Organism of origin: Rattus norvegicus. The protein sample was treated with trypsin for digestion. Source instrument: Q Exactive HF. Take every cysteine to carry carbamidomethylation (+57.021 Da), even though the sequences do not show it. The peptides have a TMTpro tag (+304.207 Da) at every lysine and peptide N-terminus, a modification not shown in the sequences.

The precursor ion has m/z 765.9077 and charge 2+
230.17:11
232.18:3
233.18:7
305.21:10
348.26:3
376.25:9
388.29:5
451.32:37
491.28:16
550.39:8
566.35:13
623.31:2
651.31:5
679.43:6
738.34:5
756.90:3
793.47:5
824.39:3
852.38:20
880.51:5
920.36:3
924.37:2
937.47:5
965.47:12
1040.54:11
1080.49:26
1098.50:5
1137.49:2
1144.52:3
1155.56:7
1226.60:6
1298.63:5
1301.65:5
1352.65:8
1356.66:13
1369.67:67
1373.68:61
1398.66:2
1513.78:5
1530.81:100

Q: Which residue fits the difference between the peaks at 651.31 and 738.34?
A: The interval measures 87.03 and matches serine (S), residue mass 87.03.

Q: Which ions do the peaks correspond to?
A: [(451.32, "y1 +K"), (566.35, "y2 +D"), (679.43, "y3 +I"), (793.47, "y4 +N"), (880.51, "y5 +S"), (1040.54, "y6 +C"), (1155.56, "y7 +D"), (376.25, "b1 +A"), (491.28, "b2 +D"), (651.31, "b3 +C"), (738.34, "b4 +S"), (852.38, "b5 +N"), (965.47, "b6 +I"), (1080.49, "b7 +D"), (348.26, "a1"), (623.31, "a3"), (824.39, "a5"), (937.47, "a6"), (756.90, "precursor-H2O^2"), (1530.81, "precursor"), (305.21, "intact tag")]

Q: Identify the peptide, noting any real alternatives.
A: ADCSNIDK
Conf.: confident, 99%